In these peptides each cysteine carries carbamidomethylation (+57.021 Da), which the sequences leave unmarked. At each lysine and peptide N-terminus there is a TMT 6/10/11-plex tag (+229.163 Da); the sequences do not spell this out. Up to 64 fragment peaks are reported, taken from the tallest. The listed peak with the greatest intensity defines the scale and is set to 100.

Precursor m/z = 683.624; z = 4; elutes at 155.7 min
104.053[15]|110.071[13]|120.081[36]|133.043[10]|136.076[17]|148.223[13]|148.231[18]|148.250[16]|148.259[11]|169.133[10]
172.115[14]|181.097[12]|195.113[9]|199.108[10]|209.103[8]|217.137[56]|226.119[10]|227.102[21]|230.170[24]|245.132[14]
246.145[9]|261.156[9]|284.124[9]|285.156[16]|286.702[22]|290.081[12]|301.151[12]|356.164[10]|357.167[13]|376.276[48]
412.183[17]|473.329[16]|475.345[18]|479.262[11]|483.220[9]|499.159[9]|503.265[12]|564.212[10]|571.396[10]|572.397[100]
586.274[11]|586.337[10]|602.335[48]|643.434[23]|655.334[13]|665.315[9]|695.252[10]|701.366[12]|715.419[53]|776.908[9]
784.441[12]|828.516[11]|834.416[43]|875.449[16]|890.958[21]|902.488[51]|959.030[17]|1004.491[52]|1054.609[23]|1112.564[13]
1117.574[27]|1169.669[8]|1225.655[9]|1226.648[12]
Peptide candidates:
* DGTVLCELINGLYPEGQAPVK 99%
Chemical formula: C116[13C]8H201N27[15N]2O37S
Calculated monoisotopic mass: 2730.4668 Da
Backbone bonds with an ion: 12 of 20
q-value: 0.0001
Protein's organism: Felis catus
Fragment matches:
133.04 → C(cam) immonium
136.08 → Y immonium
230.17 → whole tag
284.12 → int. PEG
285.16 → int. ING
286.70 → y3++
376.28 → y1+
412.18 → int. PEGQ
475.35 → y2+
483.22 → int. PEGQA
503.27 → b3+
572.40 → y3+
602.34 → b4+
643.43 → y4+
715.42 → b5+
828.52 → y6+
875.45 → b6+
1004.49 → b7+
1054.61 → y8+
1117.57 → b8+

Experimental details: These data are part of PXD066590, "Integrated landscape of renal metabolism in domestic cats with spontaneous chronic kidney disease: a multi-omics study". The sample material stems from Felis catus. Tissue bead-beaten in RIPA, spiked with beta-lactoglobulin, reduced, alkylated, acetone precipitated, trypsin/Lys-C digested, TMT 6-plex labelled, pooled, RP and SCX cleaned; nanoLC-MS/MS on Orbitrap Fusion Lumos, three injections per TMT set. Experimental condition: material: kidney medulla. Enzyme used for proteolysis: trypsin. Instrument = Orbitrap Fusion Lumos.